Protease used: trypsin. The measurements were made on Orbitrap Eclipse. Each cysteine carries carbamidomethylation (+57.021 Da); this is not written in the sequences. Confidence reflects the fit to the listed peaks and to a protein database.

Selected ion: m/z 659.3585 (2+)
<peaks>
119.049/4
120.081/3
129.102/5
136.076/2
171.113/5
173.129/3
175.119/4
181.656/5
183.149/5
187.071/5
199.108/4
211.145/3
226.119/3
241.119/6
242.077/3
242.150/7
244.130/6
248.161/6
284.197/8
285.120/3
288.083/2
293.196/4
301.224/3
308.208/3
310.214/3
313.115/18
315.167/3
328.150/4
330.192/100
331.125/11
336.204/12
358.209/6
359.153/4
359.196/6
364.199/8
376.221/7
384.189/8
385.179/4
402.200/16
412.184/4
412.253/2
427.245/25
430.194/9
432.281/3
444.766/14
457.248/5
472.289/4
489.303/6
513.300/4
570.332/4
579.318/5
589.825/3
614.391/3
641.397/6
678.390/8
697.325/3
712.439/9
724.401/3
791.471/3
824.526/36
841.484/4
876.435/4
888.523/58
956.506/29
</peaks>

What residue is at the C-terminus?
K, that is, lysine.

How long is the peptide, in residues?
It contains 13 residues.

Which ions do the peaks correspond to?
m/z 432.281: y4
m/z 579.318: y5 +M(+15.99)
m/z 678.390: y6 +V
m/z 791.471: y7 +I
m/z 888.523: y8 +P
m/z 444.766: y8++
m/z 187.071: b2 +AD
m/z 331.125: b4 +SG
m/z 430.194: b5 +V
m/z 129.102: y1-H2O
m/z 614.391: y6-CH4SO
m/z 824.526: y8-CH4SO
m/z 313.115: b4-H2O
m/z 412.184: b5-H2O
m/z 402.200: a5
m/z 226.119: int. SGV-H2O
m/z 244.130: int. SGV
m/z 310.214: int. VPI
m/z 457.248: int. PIVM(+15.99)
m/z 570.332: int. PIVM(+15.99)L

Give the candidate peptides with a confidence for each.
ADSGVPIVM(+15.99)LTAK
Assignment confidence: near certain

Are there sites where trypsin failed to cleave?
It has none.

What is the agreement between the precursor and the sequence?
theoretical_mz=659.3578; error=+1.1 ppm.